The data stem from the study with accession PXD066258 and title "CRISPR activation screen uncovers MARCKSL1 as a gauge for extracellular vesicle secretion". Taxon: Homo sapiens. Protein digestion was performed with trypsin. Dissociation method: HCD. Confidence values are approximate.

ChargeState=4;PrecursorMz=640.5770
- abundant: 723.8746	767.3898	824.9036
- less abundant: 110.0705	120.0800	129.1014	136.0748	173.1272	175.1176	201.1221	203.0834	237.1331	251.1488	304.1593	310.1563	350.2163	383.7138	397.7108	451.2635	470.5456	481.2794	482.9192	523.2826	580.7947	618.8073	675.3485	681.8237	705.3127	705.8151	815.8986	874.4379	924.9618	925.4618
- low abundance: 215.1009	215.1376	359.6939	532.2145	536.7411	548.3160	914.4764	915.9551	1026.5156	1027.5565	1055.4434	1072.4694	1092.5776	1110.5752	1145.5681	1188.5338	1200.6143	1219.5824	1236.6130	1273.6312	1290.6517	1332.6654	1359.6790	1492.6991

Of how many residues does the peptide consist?
It has 21 residues.

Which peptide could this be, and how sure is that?
1. VHLTPYTVDSPIC(cam)DFLELQRR, very strong, 99%

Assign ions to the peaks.
| m/z | ion |
|---|---|
| 175.12 | y_1 |
| 481.28 | y_7 2+ |
| 1236.61 | y_9 |
| 618.81 | y_9 2+ |
| 675.35 | y_10 2+ |
| 723.87 | y_11 2+ |
| 482.92 | y_11 3+ |
| 767.39 | y_12 2+ |
| 824.90 | y_13 2+ |
| 874.44 | y_14 2+ |
| 924.96 | y_15 2+ |
| 237.13 | b_2 |
| 350.22 | b_3 |
| 451.26 | b_4 |
| 548.32 | b_5 |
| 1026.52 | b_9 |
| 1219.58 | y_9-NH3 |
| 1332.67 | y_10-NH3 |
| 815.90 | y_13-H2O 2+ |
| 915.96 | y_15-H2O 2+ |
| 397.71 | b_7-H2O 2+ |
| 173.13 | int. TV-CO |
| 201.12 | int. TV |
| 215.10 | int. VD |
| 215.14 | int. LT |
| 251.15 | int. HL |
| 110.07 | imm H |
| 120.08 | imm F |
| 136.07 | imm Y |
| 925.46 | y_15 2+ isotope |

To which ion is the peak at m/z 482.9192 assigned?
Ion: y_11 3+. m/z: 482.9192. Corresponds to the last 11 residues (PICDFLELQRR), charge 3+.